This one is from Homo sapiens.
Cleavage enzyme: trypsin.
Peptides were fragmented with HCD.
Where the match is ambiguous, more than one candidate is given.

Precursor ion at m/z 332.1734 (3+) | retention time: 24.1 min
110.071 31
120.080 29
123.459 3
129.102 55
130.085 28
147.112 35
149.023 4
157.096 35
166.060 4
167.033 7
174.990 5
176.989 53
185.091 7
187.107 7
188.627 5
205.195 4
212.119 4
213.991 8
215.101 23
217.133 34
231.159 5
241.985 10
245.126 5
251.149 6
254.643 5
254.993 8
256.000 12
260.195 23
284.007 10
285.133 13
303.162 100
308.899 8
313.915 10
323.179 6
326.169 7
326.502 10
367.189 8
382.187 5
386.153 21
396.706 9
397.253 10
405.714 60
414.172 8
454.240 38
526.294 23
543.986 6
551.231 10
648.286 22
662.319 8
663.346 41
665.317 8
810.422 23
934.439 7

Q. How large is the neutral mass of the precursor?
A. First m/z − 1.00728, then × 3: 993.498 Da.

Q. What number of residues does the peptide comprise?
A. 8 residues.

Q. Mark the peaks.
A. 303.16 -> y7^3; 405.71 -> y6^2; 129.10 -> y1-H2O; 454.24 -> y7^2; 157.10 -> a2; 147.11 -> y1; 217.13 -> int(PF-CO); 110.07 -> immonium H; 120.08 -> immonium F; 130.09 -> y1-NH3; 810.42 -> y6; 526.29 -> y4; 260.20 -> y2; 648.29 -> int(PFHEH); 285.13 -> int(FH); 397.25 -> y3; 551.23 -> int(FHEH); 396.71 -> y6-H2O^2; 414.17 -> int(FHE); 185.09 -> b2; 326.17 -> p-H2O^3; 251.15 -> int(HI); 323.18 -> y5-H2O^2; 382.19 -> int(PFH); 245.13 -> int(PF); 254.64 -> y4-H2O^2

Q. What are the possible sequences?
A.
1. SPFHEHIK, probability 0.99